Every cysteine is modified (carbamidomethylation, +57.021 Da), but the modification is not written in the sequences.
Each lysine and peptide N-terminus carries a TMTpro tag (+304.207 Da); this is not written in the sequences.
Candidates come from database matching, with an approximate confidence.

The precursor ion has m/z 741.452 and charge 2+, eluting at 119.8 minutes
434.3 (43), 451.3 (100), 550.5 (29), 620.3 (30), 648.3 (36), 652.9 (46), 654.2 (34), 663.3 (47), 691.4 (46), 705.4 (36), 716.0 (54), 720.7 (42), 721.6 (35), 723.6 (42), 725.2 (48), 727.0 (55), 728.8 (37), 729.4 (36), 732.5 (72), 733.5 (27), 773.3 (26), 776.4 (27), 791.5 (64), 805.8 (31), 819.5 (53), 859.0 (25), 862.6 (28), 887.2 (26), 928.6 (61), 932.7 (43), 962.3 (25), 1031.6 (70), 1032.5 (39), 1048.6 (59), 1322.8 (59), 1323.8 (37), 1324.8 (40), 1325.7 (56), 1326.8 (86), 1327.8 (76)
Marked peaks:
* 434.3 = b_1
* 451.3 = y_1
* 550.5 = y_2
* 620.3 = b_2
* 663.3 = a_3 or y_3
* 691.4 = b_3
* 732.5 = prec-H2O(2+)
* 791.5 = y_5
* 819.5 = b_5
* 862.6 = y_6
* 932.7 = b_6
* 1031.6 = b_7
* 1032.5 = b_7 isotope
* 1048.6 = y_7
Sequence: EWAGALVK
Confidence in the match: 0.99
Mods: only the fixed ones
Molecular formula: C57[13C]14H114N12[15N]4O17
Calculated mass: 1480.8899 Da
Explained intensity: 40%
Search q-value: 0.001
Taxon: Homo sapiens
Precursor neutral mass: 1480.889 Da
Order not fixed by the main ion series: G4-A5

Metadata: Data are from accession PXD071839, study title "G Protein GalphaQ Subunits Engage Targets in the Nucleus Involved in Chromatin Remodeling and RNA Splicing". The sample derives from Homo sapiens. The sample: strain: HEK293A; material: cells; extract: streptavidin pulldown of biotinylated proteins; multiplexed conditions: Galphaq(Q209L)-TurboID, Galphaq(wild type)-TurboID, TurboID-CaaX control. The enzyme used for digestion was trypsin. Instrument: Orbitrap Fusion; fragmentation: CID. The fragment scans are low resolution (about ±0.5 m/z).